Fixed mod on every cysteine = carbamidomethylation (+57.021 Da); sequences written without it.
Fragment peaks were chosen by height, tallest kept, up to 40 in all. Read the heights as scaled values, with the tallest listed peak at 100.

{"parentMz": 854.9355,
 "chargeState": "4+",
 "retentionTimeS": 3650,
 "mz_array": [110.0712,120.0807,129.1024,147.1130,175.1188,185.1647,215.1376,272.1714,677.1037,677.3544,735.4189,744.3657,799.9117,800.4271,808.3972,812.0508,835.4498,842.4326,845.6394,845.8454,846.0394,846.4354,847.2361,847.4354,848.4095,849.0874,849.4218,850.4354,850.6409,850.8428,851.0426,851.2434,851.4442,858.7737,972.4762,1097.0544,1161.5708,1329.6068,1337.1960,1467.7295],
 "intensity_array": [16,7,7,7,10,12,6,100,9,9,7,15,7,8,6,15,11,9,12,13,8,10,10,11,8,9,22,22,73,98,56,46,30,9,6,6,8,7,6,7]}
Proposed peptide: VITFHKKEPFELEAFYTNLHEVPYPDPR (prob. 90%)
Theoretical neutral mass: 3415.7241 Da | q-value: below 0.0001 | Measured neutral mass: 3415.713 Da
Peak identities: 175.1188 [y1], 272.1714 [y2], 744.3657 [y6], 972.4762 [y8], 835.4498 [b14++], 858.7737 [b21+++], 1337.1960 [b22++], 185.1647 [a2], 850.4354 [p-H2O++++], 110.0712 [Imm-H], 120.0807 [Imm-F]

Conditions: Species listed for the study: Homo sapiens and Mus musculus. The sample: strain: C57BL/6; material: cerebellum; genotype: wild type; extract: whole tissue lysate (8 M urea); method: Orbitrap Exploris 480. Enzyme: trypsin. Fragmentation method: HCD.